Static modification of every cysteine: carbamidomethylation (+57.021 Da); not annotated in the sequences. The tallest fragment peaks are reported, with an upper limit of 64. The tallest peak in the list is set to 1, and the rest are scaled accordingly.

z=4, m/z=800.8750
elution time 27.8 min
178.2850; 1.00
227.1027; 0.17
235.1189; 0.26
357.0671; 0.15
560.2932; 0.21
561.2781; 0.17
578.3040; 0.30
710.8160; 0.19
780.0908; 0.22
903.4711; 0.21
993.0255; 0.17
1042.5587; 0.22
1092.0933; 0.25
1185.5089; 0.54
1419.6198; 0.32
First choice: QIHAQPEVYCNTLQVPHPSDHMWQER
Match confidence: 0.60
Runners-up: something unlisted (confidence 0.40)
Peak assignments:
* 560.2932 = b5-H2O
* 561.2781 = b5-NH3
* 578.3040 = b5
* 903.4711 = b8
* 1185.5089 = y9
* 1419.6198 = y11

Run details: Taxonomy: Escherichia coli. Recorded for this sample: run type: fraction series; strain: K12; material: affinity pull-down eluate from cell lysate; genotype: SPA-tagged yacL; treatment: anti-FLAG pull-down, bait YacL; extract: sulfo-SDA crosslinked tryptic peptides, peptide size exclusion fraction; fraction: SEC fraction 07. Proteolysis was carried out with trypsin. Spectra from Orbitrap Fusion Lumos.